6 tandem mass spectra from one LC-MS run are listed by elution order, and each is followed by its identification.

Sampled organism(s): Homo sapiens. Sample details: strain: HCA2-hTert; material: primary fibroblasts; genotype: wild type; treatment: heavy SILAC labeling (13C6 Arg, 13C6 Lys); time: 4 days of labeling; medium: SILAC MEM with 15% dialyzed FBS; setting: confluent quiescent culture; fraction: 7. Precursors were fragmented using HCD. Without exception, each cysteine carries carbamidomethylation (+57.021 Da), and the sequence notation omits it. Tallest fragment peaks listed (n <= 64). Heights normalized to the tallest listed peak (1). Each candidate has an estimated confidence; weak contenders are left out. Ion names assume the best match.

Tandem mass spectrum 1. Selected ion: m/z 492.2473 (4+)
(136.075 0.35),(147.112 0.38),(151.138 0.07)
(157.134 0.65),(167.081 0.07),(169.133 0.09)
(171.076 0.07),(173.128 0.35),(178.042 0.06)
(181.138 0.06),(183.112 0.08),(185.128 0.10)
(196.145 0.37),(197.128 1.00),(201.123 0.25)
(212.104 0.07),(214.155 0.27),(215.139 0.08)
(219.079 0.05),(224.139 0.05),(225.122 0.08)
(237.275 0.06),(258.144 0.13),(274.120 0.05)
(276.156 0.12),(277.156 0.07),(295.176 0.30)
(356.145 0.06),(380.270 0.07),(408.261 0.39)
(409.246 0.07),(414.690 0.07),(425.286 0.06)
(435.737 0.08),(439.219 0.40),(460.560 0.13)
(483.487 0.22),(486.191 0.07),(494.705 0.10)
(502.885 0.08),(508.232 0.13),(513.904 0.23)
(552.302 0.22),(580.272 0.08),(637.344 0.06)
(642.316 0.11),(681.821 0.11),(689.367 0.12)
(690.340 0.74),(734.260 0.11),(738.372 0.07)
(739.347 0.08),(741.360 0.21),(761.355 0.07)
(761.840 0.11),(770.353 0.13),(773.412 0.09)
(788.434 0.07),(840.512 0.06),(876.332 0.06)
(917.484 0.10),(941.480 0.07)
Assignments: 147.112 y(1) +K | 276.156 y(2) +E | 439.219 y(3) +Y | 552.302 y(4) +I | 689.367 y(5) +H | 788.434 y(6) +V | 917.484 y(7) +E | 690.340 y(11)++ | 460.560 y(11)+++ | 770.353 y(12)++ +C | 513.904 y(12)+++ | 258.144 y(2)-H2O | 681.821 y(11)-NH3++ | 761.355 y(12)-H2O++ | 761.840 y(12)-NH3++ | 224.139 b(2)-H2O | 225.122 b(2)-NH3 | 295.176 b(3)-H2O | 408.261 b(4)-H2O | 409.246 b(4)-NH3 | 580.272 b(10)-H2O++ | 214.155 a(2) | 157.134 IA-CO internal | 185.128 IA internal | 212.104 PN internal | 274.120 IC internal | 277.156 IY internal | 136.075 immonium Y
Leading candidate: QIAICPNNHEVHIYEK selected as M+1 [probable]
Molecular formula: C86H133N25O26S
Matched intensity: 55%
Species: Homo sapiens
Order not fixed by the main ion series: Q1-I4, P6-H9

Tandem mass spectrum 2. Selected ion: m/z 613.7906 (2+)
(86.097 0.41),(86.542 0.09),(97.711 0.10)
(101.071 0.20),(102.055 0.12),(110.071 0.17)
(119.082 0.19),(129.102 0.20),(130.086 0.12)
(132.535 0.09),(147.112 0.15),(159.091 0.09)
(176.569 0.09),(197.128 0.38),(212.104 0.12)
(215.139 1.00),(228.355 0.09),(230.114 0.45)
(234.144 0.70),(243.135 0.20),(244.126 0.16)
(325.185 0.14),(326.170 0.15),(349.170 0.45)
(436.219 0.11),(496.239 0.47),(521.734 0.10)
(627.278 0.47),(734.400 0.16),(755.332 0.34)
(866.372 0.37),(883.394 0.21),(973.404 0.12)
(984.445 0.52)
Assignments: 147.112 y(1) +K | 234.144 y(2) +S | 349.170 y(3) +D | 496.239 y(4) +F | 627.278 y(5) +M | 755.332 y(6) +Q | 883.394 y(7) +Q | 984.445 y(8) +T | 243.135 b(2) +EL | 129.102 y(1)-H2O | 130.086 y(1)-NH3 | 866.372 y(7)-NH3 | 326.170 b(3)-H2O | 102.055 a(1) | 215.139 a(2) | 212.104 TQ-H2O internal | 230.114 TQ internal | 86.097 immonium L/I | 101.071 immonium Q
Leading candidate: ELTQQMFDSK [secure]
Molecular formula: C52H83N13O19S
Matched intensity: 76%
Order not fixed by the main ion series: E1-L2

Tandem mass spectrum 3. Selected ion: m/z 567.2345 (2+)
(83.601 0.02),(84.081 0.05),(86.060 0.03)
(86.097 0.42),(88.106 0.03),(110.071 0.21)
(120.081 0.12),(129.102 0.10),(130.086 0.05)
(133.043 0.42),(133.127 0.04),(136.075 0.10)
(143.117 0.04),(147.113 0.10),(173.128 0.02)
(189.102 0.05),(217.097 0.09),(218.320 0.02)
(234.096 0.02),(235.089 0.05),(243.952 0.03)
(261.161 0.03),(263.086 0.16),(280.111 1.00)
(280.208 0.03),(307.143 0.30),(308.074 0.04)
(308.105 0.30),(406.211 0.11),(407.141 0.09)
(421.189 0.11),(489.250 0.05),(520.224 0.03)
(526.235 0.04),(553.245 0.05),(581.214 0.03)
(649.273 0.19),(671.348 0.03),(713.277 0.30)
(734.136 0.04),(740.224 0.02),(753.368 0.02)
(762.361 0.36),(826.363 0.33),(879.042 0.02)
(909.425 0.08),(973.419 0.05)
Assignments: 147.113 y(1) +K | 307.143 y(2) +C | 406.211 y(3) +V | 553.245 y(4) +M(ox) | 713.277 y(5) +C | 826.363 y(6) +L | 973.419 y(7) +F | 308.105 b(2) +CF | 421.189 b(3) +L | 581.214 b(4) +C | 129.102 y(1)-H2O | 130.086 y(1)-NH3 | 489.250 y(4)-CH4SO | 649.273 y(5)-CH4SO | 762.361 y(6)-CH4SO | 909.425 y(7)-CH4SO | 133.043 a(1) | 280.111 a(2) | 261.161 FL internal | 308.074 CM(ox) internal | 407.141 CM(ox)V internal | 520.224 LCM(ox)V internal | 84.081 immonium K-NH3 | 86.097 immonium L/I | 120.081 immonium F
Leading candidate: CFLCM(ox)VCK [secure]
Molecular formula: C46H76N12O13S4
Matched intensity: 81%
Species: Homo sapiens
Order not fixed by the main ion series: none

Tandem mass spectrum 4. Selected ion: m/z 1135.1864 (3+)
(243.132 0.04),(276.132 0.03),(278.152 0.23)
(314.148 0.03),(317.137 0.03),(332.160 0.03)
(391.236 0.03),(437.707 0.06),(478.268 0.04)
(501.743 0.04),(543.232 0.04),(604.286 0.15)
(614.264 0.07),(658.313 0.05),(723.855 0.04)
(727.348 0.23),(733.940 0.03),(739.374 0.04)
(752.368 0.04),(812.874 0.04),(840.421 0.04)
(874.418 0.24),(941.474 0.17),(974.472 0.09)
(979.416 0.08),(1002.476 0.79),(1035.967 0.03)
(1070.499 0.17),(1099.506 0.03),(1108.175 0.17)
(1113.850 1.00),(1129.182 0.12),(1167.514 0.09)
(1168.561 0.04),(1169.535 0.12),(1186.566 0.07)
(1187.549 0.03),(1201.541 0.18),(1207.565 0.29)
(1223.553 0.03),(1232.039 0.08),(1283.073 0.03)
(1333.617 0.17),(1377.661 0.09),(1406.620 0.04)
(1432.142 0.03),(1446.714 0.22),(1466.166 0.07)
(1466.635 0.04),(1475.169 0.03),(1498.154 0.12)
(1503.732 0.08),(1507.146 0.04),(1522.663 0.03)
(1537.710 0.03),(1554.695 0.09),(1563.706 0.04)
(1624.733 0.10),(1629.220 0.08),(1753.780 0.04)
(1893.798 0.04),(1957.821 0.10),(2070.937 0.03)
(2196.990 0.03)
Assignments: 278.152 y(2) +MK | 391.236 y(3) +I | 478.268 y(4) +S | 739.374 y(6) +FN | 840.421 y(7) +T | 941.474 y(8) +T | 1070.499 y(9) +E | 1207.565 y(10) +H | 604.286 y(10)++ | 1377.661 y(12) +GI | 1537.710 y(13) +C | 1624.733 y(14) +S | 812.874 y(14)++ | 1753.780 y(15) +E | 1957.821 y(17) +GM(ox) | 979.416 y(17)++ | 2070.937 y(18) +L | 1035.967 y(18)++ | 1201.541 y(21)++ +PSF | 317.137 b(2) +RC | 543.232 b(4) +PE | 614.264 b(5) +A | 727.348 b(6) +L | 874.418 b(7) +F | 437.707 b(7)++ | 1002.476 b(8) +Q | 501.743 b(8)++ | 1099.506 b(9) +P | 1186.566 b(10) +S | 1333.617 b(11) +F | 1446.714 b(12) +L | 723.855 b(12)++ | 1503.732 b(13) +G | 752.368 b(13)++ | 2196.990 b(19) | 1167.514 b(20)++ +H | 1232.039 b(21)++ +E | 1406.620 b(24)++ +TTF | 1507.146 b(26)++ +NS | 1563.706 b(27)++ +I | 1629.220 b(28)++ +M | 1168.561 b(10)-H2O | 1169.535 b(10)-NH3 | 658.313 b(11)-H2O++ | 1223.553 b(21)-NH3++ | 1498.154 b(26)-H2O++ | 1554.695 b(27)-H2O++ | 1113.850 parent-CH4SO+++ | 1129.182 parent-H2O+++ | 276.132 FQ internal | 314.148 PSF-H2O internal | 332.160 PSF internal
Leading candidate: RCPEALFQPSFLGM(ox)ESCGIHETTFNSIMK [secure]
Molecular formula: C147H227N39O46S4
Matched intensity: 91%
Order not fixed by the main ion series: R1-C2, P3-E4, G18-I19

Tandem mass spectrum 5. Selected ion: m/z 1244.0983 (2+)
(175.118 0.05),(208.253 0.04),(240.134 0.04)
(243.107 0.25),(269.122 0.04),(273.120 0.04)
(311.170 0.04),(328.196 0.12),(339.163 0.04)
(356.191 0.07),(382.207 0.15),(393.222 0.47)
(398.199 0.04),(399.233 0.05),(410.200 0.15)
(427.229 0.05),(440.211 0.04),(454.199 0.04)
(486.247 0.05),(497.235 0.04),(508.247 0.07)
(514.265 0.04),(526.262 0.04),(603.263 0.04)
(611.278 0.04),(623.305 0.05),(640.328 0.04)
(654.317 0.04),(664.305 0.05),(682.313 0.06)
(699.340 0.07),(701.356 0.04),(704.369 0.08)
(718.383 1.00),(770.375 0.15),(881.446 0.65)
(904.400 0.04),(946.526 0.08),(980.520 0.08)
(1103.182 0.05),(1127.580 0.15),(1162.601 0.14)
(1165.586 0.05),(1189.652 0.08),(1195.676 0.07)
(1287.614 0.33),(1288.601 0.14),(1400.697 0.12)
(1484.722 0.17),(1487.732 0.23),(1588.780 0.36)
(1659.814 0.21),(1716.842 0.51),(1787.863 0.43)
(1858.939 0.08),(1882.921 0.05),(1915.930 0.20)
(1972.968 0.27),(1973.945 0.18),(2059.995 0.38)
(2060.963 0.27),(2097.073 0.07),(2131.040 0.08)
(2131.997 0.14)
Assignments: 175.118 y(1) +R | 393.222 y(3) +FA | 508.247 y(4) +D | 718.383 y(6) +PL | 881.446 y(7) +Y | 980.520 y(8) +V | 1127.580 y(9) +F | 1287.614 y(10) +C | 1400.697 y(11) +L | 1487.732 y(12) +S | 1588.780 y(13) +T | 1659.814 y(14) +A | 1716.842 y(15) +G | 1787.863 y(16) +A | 1915.930 y(18) +GA | 1972.968 y(19) +G | 2059.995 y(20) +S | 2131.040 y(21) +A | 243.107 b(3) +AGN | 356.191 b(4) +L | 427.229 b(5) +A | 514.265 b(6) +S | 699.340 b(9) +GGA | 770.375 b(10) +A | 701.356 y(6)-NH3 | 339.163 b(4)-NH3 | 410.200 b(5)-NH3 | 497.235 b(6)-NH3 | 611.278 b(8)-NH3 | 682.313 b(9)-NH3 | 328.196 a(4) | 399.233 a(5) | 273.120 ASGG internal
Leading candidate: AGNLASGGAAGATSLCFVYPLDFAR selected as M+1 [probable]
Molecular formula: C110H168N30O34S
Matched intensity: 74%
Order not fixed by the main ion series: A1-N3, G8-A9, P20-L21, F23-A24

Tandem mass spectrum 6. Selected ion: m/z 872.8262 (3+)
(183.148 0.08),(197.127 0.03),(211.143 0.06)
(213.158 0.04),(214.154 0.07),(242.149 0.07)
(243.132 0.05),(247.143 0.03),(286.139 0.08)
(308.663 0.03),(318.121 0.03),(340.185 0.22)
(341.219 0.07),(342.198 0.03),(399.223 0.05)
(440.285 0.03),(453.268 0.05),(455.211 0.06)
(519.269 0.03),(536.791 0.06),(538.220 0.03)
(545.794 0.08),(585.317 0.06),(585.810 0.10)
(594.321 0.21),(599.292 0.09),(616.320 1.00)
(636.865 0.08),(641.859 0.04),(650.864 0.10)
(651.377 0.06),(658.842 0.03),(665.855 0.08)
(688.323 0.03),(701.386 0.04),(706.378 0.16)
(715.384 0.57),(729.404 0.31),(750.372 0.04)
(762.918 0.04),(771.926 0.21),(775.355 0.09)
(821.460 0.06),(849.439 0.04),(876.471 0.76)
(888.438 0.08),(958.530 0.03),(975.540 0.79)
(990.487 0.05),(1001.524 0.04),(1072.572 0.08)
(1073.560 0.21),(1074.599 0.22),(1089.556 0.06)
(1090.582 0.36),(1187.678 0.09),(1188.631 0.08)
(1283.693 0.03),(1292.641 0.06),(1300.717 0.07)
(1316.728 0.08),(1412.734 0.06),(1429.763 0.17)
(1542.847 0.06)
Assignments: 519.269 y(4) | 616.320 y(5) +P | 308.663 y(5)++ | 729.404 y(6) +L | 876.471 y(7) +F | 975.540 y(8) +V | 1074.599 y(9) +V | 1316.728 y(11) +EL | 242.149 b(2) +QL | 341.219 b(3) +V | 440.285 b(4) +V | 1090.582 b(10) | 545.794 b(10)++ | 594.321 b(11)++ +P | 1300.717 b(12) +I | 650.864 b(12)++ | 1429.763 b(13) +E | 715.384 b(13)++ | 1542.847 b(14) +L | 771.926 b(14)++ | 821.460 b(15)++ +V | 318.121 y(2)-NH3 | 599.292 y(5)-NH3 | 958.530 b(9)-NH3 | 1072.572 b(10)-H2O | 1073.560 b(10)-NH3 | 536.791 b(10)-H2O++ | 585.317 b(11)-H2O++ | 585.810 b(11)-NH3++ | 1283.693 b(12)-NH3 | 641.859 b(12)-H2O++ | 1412.734 b(13)-NH3 | 706.378 b(13)-H2O++ | 762.918 b(14)-H2O++ | 214.154 a(2) | 183.148 PI-CO internal | 211.143 PI internal | 213.158 LV internal | 243.132 IE internal | 247.143 VF internal | 340.185 PIE internal | 342.198 ELV internal | 453.268 PIEL internal | 455.211 DPIE internal
Leading candidate: QLVVIAHDVDPIELVVFLPALCR [secure]
Molecular formula: C121H198N30O32S
Matched intensity: 86%
Species: Homo sapiens
Order not fixed by the main ion series: Q1-L2, I5-D10, A20-R23